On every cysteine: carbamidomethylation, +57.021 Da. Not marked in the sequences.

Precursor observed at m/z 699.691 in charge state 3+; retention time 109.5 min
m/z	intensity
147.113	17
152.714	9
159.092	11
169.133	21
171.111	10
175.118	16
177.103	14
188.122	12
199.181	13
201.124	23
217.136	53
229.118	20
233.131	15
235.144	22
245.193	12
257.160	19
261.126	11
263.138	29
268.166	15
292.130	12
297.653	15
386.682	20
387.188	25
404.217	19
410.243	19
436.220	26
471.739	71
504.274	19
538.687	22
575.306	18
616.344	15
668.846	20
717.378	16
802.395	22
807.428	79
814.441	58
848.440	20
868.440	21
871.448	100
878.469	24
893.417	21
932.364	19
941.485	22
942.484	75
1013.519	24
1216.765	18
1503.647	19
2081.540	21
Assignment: W[Dioxidation]GVSAAAPVAAAAAGPAAAVEEK, probability 0.35
Observed mass: 2096.051 Da
Peaks accounted for:
ion	m/z
y1	147.113
y4	504.274
y5	575.306
y7	717.378
y8	814.441
y10²⁺	471.739
b9	871.448
b10	942.484
b11	1013.519
y3-H2O	387.188
int. PVAAA	410.243
immonium W	159.092

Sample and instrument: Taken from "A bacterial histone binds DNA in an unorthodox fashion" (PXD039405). Conditions of this sample: organism: Bdellovibrio bacteriovorus; material: cells; extract: whole cell extract; method: Q Exactive, HCD, 120 min gradient. Peptides were produced with trypsin as the protease. Fragmentation technique: HCD.